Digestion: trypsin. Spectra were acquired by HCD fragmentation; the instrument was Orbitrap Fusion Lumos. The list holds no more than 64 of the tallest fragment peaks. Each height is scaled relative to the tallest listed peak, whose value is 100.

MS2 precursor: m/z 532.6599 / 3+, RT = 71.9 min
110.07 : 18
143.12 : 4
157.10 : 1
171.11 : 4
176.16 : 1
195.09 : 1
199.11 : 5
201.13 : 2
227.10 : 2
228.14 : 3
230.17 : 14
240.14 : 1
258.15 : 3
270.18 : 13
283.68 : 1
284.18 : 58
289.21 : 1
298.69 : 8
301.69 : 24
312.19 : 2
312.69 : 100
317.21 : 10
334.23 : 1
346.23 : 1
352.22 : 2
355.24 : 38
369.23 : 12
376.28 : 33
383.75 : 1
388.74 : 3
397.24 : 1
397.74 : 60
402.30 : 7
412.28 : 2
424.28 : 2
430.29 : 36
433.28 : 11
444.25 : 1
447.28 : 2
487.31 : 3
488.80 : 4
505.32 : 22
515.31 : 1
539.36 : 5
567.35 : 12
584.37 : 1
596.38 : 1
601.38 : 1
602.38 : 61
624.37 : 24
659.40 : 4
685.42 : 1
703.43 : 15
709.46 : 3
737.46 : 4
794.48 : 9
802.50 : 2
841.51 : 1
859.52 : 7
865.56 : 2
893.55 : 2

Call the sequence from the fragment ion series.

The 3+ precursor ion, m/z 532.6599, has neutral mass 1594.958 Da.

The y-ion series, read from the C-terminus, with a start of 19.018 (water plus a proton):
y1 376.28: +357.26 = K(+229.16)
y2 505.32: +129.04 = E
y3 602.38: +97.06 = P
y4 703.43: +101.05 = T
y5 802.50: +99.07 = V
y6 859.52: +57.02 = G
Delta (MH+ - last y): 736.45 = a stretch of undetermined residues

The b-ion series, read from the N-terminus, with a start of 1.007 (one proton):
b1 317.21: +316.20 = S with the terminal +229.16
b2 430.29: +113.08 = L/I
b3 567.35: +137.06 = H
b4 624.37: +57.02 = G
b5 737.46: +113.09 = L/I
b6 794.48: +57.02 = G
b7 893.55: +99.07 = V

Matched to (tmt)-SLHGIGVTPEK(tmt), 1594.945 Da calc. The masses do not tell L from I, so that choice is not read from the ladders.

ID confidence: 99%
Fragment ions:
- 312.69: b4^2
- 602.38: y3
- 397.74: b6^2
- 284.18: b3^2
- 430.29: b2
- 376.28: y1
- 624.37: b4
- 301.69: y3^2
- 505.32: y2
- 110.07: imm. H
- 703.43: y4
- 230.17: cleaved tag
- 270.18: int IGV
- 567.35: b3
- 369.23: b5^2
- 317.21: b1
- 794.48: b6
- 402.30: a2
- 859.52: y6
- 539.36: a3
- 199.11: int TP
- 737.46: b5
- 143.12: int GI-CO
- 171.11: int GI
- 488.80: b8-H2O^2
- 709.46: a5
- 487.31: y2-H2O
- 228.14: int GIG
- 258.15: int GVT
- 388.74: b6-H2O^2
- 352.22: y4^2
- 447.28: b7^2
- 893.55: b7
- 227.10: int PE
- 865.56: a7
- 412.28: b2-H2O
- 802.50: y5
- 201.13: int VT
- 289.21: a1
- 584.37: y3-H2O
- 195.09: int HG
- 240.14: int GVT-H2O
- 596.38: a4
- 157.10: int GV
- 685.42: y4-H2O
- 841.51: y6-H2O